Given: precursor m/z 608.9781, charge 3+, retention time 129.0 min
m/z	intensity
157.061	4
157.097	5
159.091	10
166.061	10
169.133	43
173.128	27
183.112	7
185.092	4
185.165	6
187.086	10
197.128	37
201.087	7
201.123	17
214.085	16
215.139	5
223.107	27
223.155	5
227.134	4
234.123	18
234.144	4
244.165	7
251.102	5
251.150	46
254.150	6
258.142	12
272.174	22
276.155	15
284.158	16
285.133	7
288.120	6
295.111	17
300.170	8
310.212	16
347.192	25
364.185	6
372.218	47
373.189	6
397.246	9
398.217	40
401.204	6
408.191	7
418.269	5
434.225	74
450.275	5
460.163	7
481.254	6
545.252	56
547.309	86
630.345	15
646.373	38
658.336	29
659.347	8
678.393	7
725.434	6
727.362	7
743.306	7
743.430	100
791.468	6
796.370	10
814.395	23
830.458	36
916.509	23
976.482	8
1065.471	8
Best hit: IHFM(+15.99)LSSYSPVISAEK (almost certain)
Modified residues: oxidation on M4
Chemical formula: C83H129N19O25S
Matched intensity: 80%
Ion assignments:
mz,ion
157.097,internal-SP-CO
169.133,internal-PV-CO
173.128,internal-LS-CO
183.112,internal-LS-H2O
185.092,internal-SP
197.128,internal-PV
201.087,internal-AE
201.123,internal-LS
223.107,internal-SY-CO
223.155,a2
251.102,internal-SY
251.150,b2
258.142,y2-H2O
276.155,y2
284.158,internal-SPV
285.133,internal-HF
288.120,internal-SAE
295.111,internal-FM(+15.99)
310.212,internal-PVI
347.192,y3
364.185,b6-H2O²⁺
372.218,y7²⁺
373.189,b6²⁺
397.246,internal-SPVI
398.217,b3
401.204,internal-ISAE
434.225,y4
481.254,b4-CH4SO
545.252,b4
547.309,y5
630.345,a5
646.373,y6
658.336,b5
727.362,b6-H2O
743.430,y7
814.395,b7-H2O
830.458,y8

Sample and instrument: Enzyme used for proteolysis: trypsin. The peptides were measured on Orbitrap Fusion.